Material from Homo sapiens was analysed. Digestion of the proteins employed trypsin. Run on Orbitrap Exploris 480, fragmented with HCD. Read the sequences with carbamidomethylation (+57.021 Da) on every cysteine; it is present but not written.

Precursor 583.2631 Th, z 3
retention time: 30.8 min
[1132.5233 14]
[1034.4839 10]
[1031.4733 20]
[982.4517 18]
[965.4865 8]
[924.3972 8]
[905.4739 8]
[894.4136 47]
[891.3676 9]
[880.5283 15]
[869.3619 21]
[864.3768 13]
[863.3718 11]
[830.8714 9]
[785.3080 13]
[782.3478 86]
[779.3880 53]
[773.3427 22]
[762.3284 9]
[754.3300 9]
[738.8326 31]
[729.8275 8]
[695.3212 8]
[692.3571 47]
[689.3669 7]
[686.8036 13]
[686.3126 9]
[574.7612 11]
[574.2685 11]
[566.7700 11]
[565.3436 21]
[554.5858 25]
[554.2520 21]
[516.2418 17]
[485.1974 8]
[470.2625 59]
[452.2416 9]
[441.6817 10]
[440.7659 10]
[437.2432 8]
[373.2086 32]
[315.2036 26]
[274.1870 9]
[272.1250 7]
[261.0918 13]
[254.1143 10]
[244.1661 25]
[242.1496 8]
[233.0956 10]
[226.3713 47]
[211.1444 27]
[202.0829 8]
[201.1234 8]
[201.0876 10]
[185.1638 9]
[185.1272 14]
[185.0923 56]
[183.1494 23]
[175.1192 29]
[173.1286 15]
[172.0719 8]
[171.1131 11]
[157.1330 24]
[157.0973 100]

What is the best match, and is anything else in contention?
SPSSQETHDSPFCLR (very high)

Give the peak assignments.
157.0973 → a2
175.1192 → y1
185.0923 → b2
254.1143 → b3-18
272.1250 → b3
485.1974 → b9^2
516.2418 → y8^2
554.2520 → y14^3
554.5858 → y14^3 iso1
566.7700 → y9^2
686.3126 → y11-18^2
686.8036 → y11-17^2
692.3571 → y5
695.3212 → y11^2
729.8275 → y12-18^2
738.8326 → y12^2
773.3427 → y13-18^2
779.3880 → y6
782.3478 → y13^2
830.8714 → y14^2
894.4136 → y7
1031.4733 → y8
1132.5233 → y9